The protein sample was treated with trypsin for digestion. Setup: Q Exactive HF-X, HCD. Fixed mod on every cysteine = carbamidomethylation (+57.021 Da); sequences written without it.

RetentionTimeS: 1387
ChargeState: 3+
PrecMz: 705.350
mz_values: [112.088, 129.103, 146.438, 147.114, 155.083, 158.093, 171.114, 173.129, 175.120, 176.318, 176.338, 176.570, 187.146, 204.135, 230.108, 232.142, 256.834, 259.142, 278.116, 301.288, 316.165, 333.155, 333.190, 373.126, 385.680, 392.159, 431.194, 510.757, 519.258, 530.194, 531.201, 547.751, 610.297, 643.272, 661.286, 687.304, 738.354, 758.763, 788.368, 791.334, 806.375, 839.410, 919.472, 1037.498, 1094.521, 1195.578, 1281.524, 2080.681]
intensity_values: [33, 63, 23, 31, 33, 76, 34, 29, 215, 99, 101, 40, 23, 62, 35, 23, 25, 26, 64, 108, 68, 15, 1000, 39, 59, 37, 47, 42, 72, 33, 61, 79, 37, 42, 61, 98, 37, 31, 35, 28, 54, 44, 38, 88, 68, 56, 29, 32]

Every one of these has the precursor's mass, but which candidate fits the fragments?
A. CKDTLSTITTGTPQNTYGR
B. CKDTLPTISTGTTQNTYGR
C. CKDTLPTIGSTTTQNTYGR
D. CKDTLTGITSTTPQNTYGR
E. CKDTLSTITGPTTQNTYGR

CKDTLSTITGPTTQNTYGR (E). Matched b and y ion counts: 9 for A, 5 for B, 5 for C, 6 for D and 12 for E.

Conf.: 99%
Fragment annotation: 175.120 = y1, 232.142 = y2, 610.297 = y5, 738.354 = y6, 839.410 = y7, 1037.498 = y9, 519.258 = y9^2+, 1094.521 = y10, 1195.578 = y11, 806.375 = b7, 919.472 = b8, 510.757 = b9^2+, 158.093 = y1-NH3, 788.368 = b7-H2O, 112.088 = imm. R-NH3